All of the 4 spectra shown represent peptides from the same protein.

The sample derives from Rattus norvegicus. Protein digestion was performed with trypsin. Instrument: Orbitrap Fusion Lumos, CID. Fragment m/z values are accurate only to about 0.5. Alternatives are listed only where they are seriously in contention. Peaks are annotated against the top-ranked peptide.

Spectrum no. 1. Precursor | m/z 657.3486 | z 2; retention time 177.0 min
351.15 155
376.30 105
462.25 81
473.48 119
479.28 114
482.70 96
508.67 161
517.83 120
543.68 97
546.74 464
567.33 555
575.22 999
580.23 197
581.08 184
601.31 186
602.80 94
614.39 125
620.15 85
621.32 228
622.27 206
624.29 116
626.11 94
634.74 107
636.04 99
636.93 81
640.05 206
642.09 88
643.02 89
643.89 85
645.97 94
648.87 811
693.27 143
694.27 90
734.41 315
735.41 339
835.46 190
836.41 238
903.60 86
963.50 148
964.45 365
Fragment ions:
y3	351.15
y4	479.28
y5	580.23
y6	693.27
b3	621.32
b4	734.41
b5	835.46
b6	963.50
Leading candidate: (tmt)-EYVLTQQGF
How sure: almost certain, 98%

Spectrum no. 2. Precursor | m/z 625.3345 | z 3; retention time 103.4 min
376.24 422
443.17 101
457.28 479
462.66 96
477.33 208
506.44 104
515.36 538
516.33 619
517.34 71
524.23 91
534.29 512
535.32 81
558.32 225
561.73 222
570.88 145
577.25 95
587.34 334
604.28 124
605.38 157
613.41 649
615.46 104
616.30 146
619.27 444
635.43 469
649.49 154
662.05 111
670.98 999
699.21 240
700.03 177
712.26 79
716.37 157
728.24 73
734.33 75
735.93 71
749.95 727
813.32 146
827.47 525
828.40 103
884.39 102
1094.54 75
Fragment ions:
y1	376.24
y2	477.33
y3	534.29
y4	605.38
y5	734.33
y8(2+)	524.23
b3	457.28
b4	558.32
b5	615.46
b6	712.26
b7	827.47
b8(2+)	462.66
b9(2+)	506.44
b10(2+)	570.88
b11(2+)	635.43
b12(2+)	670.98
b13(2+)	699.21
b14(2+)	749.95
y5-H2O	716.37
b10-H2O(2+)	561.73
b12-H2O(2+)	662.05
y4-H2O or a5	587.34
parent-H2O(3+)	619.27
y3 M+1	535.32
b7 M+1	828.40
Leading candidate: (tmt)-GAVTGPDPSEEAGTK(tmt)
How sure: almost certain, 99%

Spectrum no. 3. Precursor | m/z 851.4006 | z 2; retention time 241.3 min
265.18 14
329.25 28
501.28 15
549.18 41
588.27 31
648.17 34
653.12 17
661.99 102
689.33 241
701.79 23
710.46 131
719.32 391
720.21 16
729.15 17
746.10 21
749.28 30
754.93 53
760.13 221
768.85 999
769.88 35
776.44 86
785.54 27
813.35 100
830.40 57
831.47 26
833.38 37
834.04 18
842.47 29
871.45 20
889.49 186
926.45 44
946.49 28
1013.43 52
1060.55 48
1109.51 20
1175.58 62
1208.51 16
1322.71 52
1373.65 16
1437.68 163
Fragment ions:
y2	265.18
y7	813.35
y8	926.45
y9	1013.43
b1	329.25
b3	501.28
b5	689.33
b6	776.44
b7	889.49
b8	946.49
b9	1060.55
b10	1175.58
b11	1322.71
b12	1437.68
b7-H2O	871.45
parent-H2O(2+)	842.47
Leading candidate: (tmt)-VGDGMSLGNDFDVF
How sure: almost certain, 99%

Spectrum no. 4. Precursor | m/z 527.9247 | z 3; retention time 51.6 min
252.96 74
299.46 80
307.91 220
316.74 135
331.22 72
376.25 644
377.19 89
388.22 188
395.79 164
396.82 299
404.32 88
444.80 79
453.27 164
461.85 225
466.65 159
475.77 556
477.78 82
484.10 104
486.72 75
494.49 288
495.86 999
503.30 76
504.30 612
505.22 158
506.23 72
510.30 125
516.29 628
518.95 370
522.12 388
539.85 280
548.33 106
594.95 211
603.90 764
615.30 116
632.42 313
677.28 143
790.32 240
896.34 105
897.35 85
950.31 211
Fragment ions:
y1	376.25
y2	504.30
y3	632.42
y3(2+)	316.74
y5(2+)	453.27
b6	677.28
b7	790.32
b7(2+)	395.79
b8	950.31
b8(2+)	475.77
b9(2+)	539.85
b10(2+)	603.90
y3-NH3	615.30
b8-H2O(2+)	466.65
b10-H2O(2+)	594.95
parent-H2O(3+)	522.12
y1 M+1	377.19
y2 M+1	505.22
Leading candidate: DHHTADLC(cam)QQK(tmt)
How sure: almost certain, 99%

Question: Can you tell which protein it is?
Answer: Protein-glutamine gamma-glutamyltransferase 2 (Tgm2, Q9WVJ6).

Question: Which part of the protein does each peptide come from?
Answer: DHHTADLCQQK (20-30), GAVTGPDPSEEAGTK (60-74), EYVLTQQGF (158-166), VGDGMSLGNDFDVF (479-492).

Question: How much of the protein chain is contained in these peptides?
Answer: Coverage: 49 of 686 residues, 7%.